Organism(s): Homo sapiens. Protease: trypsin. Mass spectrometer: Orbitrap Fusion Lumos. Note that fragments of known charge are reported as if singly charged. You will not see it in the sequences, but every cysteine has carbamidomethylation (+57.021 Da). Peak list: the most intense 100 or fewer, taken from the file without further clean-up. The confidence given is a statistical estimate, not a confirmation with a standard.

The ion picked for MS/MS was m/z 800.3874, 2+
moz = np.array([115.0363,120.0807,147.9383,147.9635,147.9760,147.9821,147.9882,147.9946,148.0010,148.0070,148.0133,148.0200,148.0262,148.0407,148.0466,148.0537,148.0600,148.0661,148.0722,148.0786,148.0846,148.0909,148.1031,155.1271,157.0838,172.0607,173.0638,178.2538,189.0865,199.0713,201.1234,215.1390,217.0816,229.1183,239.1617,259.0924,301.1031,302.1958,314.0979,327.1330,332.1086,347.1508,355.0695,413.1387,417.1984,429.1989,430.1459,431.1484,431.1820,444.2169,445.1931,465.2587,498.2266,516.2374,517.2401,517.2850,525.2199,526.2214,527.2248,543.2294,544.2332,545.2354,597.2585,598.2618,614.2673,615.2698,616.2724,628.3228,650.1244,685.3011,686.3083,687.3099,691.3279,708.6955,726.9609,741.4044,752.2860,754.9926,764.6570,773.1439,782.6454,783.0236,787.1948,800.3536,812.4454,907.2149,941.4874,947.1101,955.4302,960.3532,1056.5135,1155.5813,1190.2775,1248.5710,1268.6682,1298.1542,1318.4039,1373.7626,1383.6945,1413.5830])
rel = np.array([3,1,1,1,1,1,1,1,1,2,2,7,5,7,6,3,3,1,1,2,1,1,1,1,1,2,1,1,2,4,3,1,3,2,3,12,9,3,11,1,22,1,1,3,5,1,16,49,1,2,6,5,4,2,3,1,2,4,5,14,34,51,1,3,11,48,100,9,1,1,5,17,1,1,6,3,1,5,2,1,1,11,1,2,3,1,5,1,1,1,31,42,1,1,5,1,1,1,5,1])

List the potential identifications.
DTDIVDEAIYYFK[Label:13C(6)15N(2)] [confident]

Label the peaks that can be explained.
  120.0807 Imm-F
  155.1271 y1
  189.0865 a2
  199.0713 b2-H2O
  217.0816 b2
  302.1958 y2
  314.0979 b3-H2O
  332.1086 b3
  417.1984 a4
  429.1989 internal DEAI
  445.1931 b4
  465.2587 y3
  628.3228 y4
  741.4044 y5
  812.4454 y6
  941.4874 y7
  1056.5135 y8
  1155.5813 y9
  1268.6682 y10
  1383.6945 y11

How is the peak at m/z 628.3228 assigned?
m/z 628.3228 is y4: the last 4 residues (YYFK), charge 1+.

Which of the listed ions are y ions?
y1, y2, y3, y4, y5, y6, y7, y8, y9, y10 and y11.

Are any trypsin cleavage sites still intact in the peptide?
Missed cleavages: none.